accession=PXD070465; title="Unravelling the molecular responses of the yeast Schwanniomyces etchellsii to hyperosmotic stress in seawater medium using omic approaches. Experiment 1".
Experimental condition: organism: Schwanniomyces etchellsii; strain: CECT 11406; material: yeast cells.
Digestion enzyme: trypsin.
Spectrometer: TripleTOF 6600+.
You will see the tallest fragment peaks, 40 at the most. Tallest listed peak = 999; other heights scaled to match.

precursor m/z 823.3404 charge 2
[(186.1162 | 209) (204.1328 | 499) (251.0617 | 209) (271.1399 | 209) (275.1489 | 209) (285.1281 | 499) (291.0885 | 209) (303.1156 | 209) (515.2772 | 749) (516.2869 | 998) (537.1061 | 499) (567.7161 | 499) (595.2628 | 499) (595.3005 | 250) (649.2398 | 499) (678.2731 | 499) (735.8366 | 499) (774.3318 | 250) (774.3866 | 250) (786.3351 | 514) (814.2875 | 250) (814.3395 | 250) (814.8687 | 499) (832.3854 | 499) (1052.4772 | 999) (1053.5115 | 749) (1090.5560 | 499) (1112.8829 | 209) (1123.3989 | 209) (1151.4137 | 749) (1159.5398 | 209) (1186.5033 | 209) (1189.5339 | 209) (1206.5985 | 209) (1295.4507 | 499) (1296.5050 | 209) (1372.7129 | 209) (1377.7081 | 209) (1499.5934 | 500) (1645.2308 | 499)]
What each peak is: 204.1328 (y2 +GK) | 832.3854 (y8) | 1052.4772 (y10 +GY) | 1189.5339 (y11 +H) | 595.2628 (y11^2) | 814.2875 (b8) | 1151.4137 (b11 +SSY) | 1295.4507 (b13 +SG) | 1499.5934 (b15 +FG) | 814.3395 (precursor-H2O^2)
What it could be:
* (pyro)-QAC(cam)GGHGYSSYSGFGK | 0.90
PTMs: cyclisation to pyroglutamate on the N-terminus and carbamidomethylation on C3 | Chemical formula: C71H96N20O24S | Error: +2.2 ppm | Explained intensity: 31% | Bond coverage: 7 of 15 | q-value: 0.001 | Precursor neutral mass: 1644.666 Da | Order not fixed by the main ion series: Q1-G5, G7-Y8, S9-Y11, S12-G13